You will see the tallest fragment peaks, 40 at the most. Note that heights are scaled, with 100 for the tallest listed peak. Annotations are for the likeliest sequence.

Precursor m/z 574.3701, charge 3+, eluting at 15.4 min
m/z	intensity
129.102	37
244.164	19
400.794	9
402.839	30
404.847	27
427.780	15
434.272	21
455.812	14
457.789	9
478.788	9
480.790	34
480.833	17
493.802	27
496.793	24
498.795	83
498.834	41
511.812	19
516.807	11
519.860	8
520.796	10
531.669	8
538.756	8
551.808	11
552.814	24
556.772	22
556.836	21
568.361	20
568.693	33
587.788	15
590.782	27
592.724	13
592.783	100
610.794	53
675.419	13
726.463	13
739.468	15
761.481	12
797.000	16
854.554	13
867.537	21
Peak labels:
m/z 129.102: y1-H2O
m/z 244.164: y2
m/z 427.780: b9^2
m/z 434.272: y9^2
m/z 531.669: y17^3
m/z 568.361: precursor-H2O^3
m/z 568.693: precursor-NH3^3
m/z 675.419: b15^2
m/z 726.463: b8
m/z 739.468: b16^2
m/z 761.481: y16^2
m/z 797.000: y17^2
m/z 854.554: b9
m/z 867.537: y9
Ranked matches:
1. KAGAAKAKKPAGAAKKPK | 55%
2. KKAGAAKAKKPAGAAKKP | 35%
Different peptides fit this precursor.

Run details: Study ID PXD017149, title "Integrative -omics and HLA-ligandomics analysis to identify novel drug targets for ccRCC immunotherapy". Sample source (organism): Homo sapiens. Experimental condition: material: tumor tissue; clinical group: clear cell renal cell carcinoma; extract: HLA class II peptides (Tü39 and L243 immunoprecipitation). The peptides went into the measurement without being digested by a protease. MS/MS on LTQ Orbitrap, fragmentation by HCD.